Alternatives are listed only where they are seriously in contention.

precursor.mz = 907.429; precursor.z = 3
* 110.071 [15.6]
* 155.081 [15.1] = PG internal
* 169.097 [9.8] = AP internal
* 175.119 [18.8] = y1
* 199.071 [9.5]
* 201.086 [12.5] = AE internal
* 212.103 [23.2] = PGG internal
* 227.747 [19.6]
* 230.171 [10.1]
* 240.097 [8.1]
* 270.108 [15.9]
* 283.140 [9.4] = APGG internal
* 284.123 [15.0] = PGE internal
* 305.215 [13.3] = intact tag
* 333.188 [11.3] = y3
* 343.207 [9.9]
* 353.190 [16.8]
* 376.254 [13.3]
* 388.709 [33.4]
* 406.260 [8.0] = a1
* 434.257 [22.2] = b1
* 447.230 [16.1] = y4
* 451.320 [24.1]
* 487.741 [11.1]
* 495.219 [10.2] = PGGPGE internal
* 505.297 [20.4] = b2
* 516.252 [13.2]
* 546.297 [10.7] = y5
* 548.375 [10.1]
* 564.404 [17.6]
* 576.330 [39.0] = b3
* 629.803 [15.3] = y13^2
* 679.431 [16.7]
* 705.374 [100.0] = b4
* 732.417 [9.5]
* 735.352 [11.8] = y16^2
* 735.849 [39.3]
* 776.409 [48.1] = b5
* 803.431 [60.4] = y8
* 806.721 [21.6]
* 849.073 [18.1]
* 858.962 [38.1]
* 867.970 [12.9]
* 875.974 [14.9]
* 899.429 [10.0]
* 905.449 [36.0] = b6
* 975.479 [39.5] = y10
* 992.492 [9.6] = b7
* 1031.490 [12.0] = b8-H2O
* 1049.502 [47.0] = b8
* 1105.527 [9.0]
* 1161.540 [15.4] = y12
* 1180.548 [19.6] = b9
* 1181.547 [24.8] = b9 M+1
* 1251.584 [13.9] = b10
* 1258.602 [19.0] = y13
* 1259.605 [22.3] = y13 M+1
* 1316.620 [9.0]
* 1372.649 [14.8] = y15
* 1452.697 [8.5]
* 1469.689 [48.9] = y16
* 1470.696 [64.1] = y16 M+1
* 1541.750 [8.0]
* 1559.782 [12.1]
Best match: [TMTpro]-EAAEAESGMAPGGPGEGDGSLVNASR 99%
Modified residues: a TMTpro tag on the N-terminus
Share of listed intensity explained: 66%
Bond coverage: 19 of 25
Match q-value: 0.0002
Source protein: Isoform 2 of ATP-dependent RNA helicase DHX30 (DHX30, Q7L2E3-2)
Residues: 47-72
Taxon: Homo sapiens

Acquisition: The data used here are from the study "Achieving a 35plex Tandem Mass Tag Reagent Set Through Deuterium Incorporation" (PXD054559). Sample organism: Homo sapiens. Conditions of this sample: material: cells. The protease here was trypsin. Fragmentation: HCD.